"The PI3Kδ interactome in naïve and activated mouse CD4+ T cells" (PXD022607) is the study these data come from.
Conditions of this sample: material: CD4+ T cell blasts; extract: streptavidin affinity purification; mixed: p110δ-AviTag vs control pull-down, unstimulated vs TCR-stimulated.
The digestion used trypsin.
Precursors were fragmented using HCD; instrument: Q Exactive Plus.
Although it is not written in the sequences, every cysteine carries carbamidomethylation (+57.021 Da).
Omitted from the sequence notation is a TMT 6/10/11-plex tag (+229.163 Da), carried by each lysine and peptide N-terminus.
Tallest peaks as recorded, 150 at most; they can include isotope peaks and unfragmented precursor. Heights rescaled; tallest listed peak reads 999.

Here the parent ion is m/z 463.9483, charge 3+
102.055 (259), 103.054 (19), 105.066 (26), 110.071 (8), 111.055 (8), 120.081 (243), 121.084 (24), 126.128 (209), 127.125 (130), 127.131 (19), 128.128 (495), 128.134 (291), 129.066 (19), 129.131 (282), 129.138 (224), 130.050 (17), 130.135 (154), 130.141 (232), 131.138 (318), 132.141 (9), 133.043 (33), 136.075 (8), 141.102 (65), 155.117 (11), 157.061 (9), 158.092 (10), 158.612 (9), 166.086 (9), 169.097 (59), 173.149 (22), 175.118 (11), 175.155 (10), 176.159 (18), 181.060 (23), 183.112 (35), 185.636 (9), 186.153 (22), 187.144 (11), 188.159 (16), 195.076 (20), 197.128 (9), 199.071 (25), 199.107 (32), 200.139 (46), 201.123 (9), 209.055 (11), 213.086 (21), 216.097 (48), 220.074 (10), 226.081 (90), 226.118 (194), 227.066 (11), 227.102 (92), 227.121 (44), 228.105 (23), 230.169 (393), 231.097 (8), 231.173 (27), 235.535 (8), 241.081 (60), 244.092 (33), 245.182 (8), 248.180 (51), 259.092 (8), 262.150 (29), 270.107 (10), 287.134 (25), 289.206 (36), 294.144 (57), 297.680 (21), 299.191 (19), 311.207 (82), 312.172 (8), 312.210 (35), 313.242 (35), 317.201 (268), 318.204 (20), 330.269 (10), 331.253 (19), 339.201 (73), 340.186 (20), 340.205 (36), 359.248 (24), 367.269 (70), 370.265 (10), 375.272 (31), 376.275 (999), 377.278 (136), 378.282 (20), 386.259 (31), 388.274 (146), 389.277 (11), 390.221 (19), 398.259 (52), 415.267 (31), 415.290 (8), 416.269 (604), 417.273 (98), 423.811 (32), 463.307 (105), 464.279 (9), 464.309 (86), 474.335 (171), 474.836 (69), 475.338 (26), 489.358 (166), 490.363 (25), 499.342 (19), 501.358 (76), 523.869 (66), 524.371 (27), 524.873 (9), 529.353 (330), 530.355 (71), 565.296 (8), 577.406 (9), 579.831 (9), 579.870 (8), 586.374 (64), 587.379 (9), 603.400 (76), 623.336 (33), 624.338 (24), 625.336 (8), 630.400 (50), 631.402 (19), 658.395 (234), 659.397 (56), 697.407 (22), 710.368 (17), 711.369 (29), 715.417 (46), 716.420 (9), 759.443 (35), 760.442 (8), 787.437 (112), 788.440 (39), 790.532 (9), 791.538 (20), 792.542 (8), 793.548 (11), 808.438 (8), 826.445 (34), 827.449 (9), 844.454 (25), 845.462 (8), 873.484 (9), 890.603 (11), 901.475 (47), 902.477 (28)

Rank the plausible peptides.
SVIEENIK
Confidence: near certain

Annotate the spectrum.
376.275 y1, 489.358 y2, 245.182 y2^2, 603.400 y3, 317.201 b1, 416.269 b2, 529.353 b3, 658.395 b4, 787.437 b5, 901.475 b6, 359.248 y1-NH3, 586.374 y3-NH3, 715.417 y4-NH3, 844.454 y5-NH3, 398.259 b2-H2O, 289.206 a1, 388.274 a2, 501.358 a3, 630.400 a4, 759.443 a5, 873.484 a6, 216.097 internal EN-CO, 226.081 internal EN-H2O, 231.097 internal EE-CO, 241.081 internal EE-H2O, 244.092 internal EN, 259.092 internal EE, 102.055 imm E, 230.169 cleaved tag, 126.128 tag reporter, 127.125 tag reporter, 127.131 tag reporter, 128.128 tag reporter, 128.134 tag reporter, 129.131 tag reporter, 129.138 tag reporter, 130.135 tag reporter, 130.141 tag reporter, 131.138 tag reporter, 132.141 tag reporter iso1, 231.173 cleaved tag iso1, 318.204 b1 iso1, 377.278 y1 iso1, 378.282 y1 iso2, 389.277 a2 iso1, 417.273 b2 iso1, 490.363 y2 iso1, 530.355 b3 iso1, 587.379 y3-NH3 iso1, 631.402 a4 iso1, 659.397 b4 iso1, 716.420 y4-NH3 iso1, 760.442 a5 iso1, 788.440 b5 iso1, 845.462 y5-NH3 iso1, 902.477 b6 iso1

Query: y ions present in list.
y1, y2 and y3.

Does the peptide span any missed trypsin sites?
The peptide contains none.

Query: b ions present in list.
b1, b2, b3, b4, b5 and b6.

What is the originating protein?
Acetyl-CoA carboxylase 1 (Acaca, Q5SWU9), residues 2285 to 2292.